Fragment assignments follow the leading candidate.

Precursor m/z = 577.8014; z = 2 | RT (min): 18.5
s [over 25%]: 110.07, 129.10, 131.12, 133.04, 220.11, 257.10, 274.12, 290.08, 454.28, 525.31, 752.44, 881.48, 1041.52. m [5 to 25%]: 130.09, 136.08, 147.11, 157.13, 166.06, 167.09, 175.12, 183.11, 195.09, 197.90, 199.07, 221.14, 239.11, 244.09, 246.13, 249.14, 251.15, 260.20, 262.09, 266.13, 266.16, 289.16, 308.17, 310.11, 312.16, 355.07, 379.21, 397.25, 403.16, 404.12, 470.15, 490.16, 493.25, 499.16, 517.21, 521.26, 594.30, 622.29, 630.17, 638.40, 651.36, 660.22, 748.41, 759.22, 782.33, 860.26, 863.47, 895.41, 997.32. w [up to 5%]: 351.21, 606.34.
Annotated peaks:
  147.11 y1 +K
  260.20 y2 +L
  397.25 y3 +H
  454.28 y4 +G
  525.31 y5 +A
  638.40 y6 +I
  752.44 y7 +N
  881.48 y8 +E
  1041.52 y9 +C[+57.0215]
  521.26 y9++
  274.12 b2 +LC[+57.0215]
  403.16 b3 +E
  517.21 b4 +N
  895.41 b8
  129.10 y1-H2O
  130.09 y1-NH3
  863.47 y8-H2O
  246.13 a2
  167.09 int(GH-CO)
  195.09 int(GH)
  244.09 int(EN)
  251.15 int(HL)
  262.09 int(C[+57.0215]E-CO)
  266.13 int(AGH)
  290.08 int(C[+57.0215]E)
  308.17 int(GHL)
  379.21 int(IAGH)
  404.12 int(C[+57.0215]EN)
  110.07 immonium H
  133.04 immonium C(cam)
Plausible peptides: {"LC[+57.0215]ENIAGHLK": "99%"}
Formula: C49H83N15O15S
Calculated mass: 1153.5914 Da
Share of listed intensity explained: 64%

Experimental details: The sample analysed here came from Homo sapiens. Sputum solubilised with DTT in PBS, centrifuged; RapiGest, iodoacetamide alkylation, trypsin digestion, Evotip C18 desalting; label-free nano-LC-MS/MS on Q Exactive HF, 35 min gradient, data-dependent top-16 HCD, positive mode. The sample: material: sputum. The protease here was trypsin. Instrument = Q Exactive HF.